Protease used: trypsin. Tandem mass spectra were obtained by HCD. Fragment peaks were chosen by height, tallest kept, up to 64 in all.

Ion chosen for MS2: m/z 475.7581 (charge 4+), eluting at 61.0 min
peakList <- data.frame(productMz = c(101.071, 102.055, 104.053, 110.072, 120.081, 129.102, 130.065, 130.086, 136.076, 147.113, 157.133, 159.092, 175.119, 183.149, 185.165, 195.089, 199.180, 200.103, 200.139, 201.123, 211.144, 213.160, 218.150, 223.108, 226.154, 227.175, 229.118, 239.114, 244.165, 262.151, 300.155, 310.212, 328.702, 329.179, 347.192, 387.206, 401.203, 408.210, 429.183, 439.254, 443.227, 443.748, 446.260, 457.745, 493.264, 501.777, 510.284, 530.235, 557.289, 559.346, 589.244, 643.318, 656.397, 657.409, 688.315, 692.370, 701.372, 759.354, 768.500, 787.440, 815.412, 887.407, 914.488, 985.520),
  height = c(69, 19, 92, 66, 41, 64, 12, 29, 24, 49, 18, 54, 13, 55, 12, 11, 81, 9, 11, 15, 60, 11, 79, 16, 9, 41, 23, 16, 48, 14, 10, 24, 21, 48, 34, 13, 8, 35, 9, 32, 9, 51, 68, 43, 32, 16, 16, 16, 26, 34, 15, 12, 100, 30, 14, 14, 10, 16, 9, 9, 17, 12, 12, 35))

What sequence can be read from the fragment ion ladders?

Since the precursor at m/z 475.7581 has charge 4+, its neutral mass is 1899.003 Da.

y ions, from the C-terminus, starting at water plus a proton (19.018):
y1 147.113: +128.095 = K
y2 218.150: +71.037 = A
y3 347.192: +129.042 = E
y4 446.260: +99.068 = V
y5 559.346: +113.086 = L/I
y6 656.397: +97.051 = P
y7 787.440: +131.043 = M
The whole peptide (MH+) lies 1112.57 above the last y ion, matching a gap of unknown composition

b ions read from the N-terminal end; the starting point is a proton (1.007):
b2 227.175: +226.168 = tentatively L/I + L/I
b? 701.372: +474.197 = a gap of unknown composition
b? 815.412: +114.040 = N
b? 914.488: +99.076 = V
b? 985.520: +71.032 = A

The complement of y 787.440 lies 128.06 from b 985.520: Q

Sequence with mass gaps: [226.168][474.197]NVAQMPLVEAK. Mass does not tell L from I, so L stands for either.

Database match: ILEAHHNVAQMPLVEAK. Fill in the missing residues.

IL accounts for the 226.168 gap (calc. 226.168).
EAHH accounts for the 474.197 gap (calc. 474.198).
The whole peptide comes to 1899.004 Da, against 1899.003 measured.

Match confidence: almost certain, 99%
Peak labels: 656.397 -> y6 | 104.053 -> imm. M | 199.180 -> a2 | 218.150 -> y2 | 101.071 -> imm. Q | 446.260 -> y4 | 110.072 -> imm. H | 129.102 -> y1-H2O | 211.144 -> internal PL | 183.149 -> internal PL-CO | 147.113 -> y1 | 329.179 -> b9+++ | 457.745 -> b8++ | 227.175 -> b2 | 408.210 -> b7++ | 985.520 -> b9 | 347.192 -> y3 | 559.346 -> y5 | 439.254 -> internal PLVE | 493.264 -> b9++ | 130.086 -> y1-NH3 | 557.289 -> b10++ | 310.212 -> internal PLV | 229.118 -> internal VE | 328.702 -> y6++ | 102.055 -> imm. E | 815.412 -> b7 | 201.123 -> y2-NH3 | 914.488 -> b8 | 185.165 -> internal LV-CO | 200.139 -> y2-H2O | 213.160 -> internal LV | 701.372 -> b6 | 300.155 -> internal VEA | 200.103 -> internal AQ | 787.440 -> y7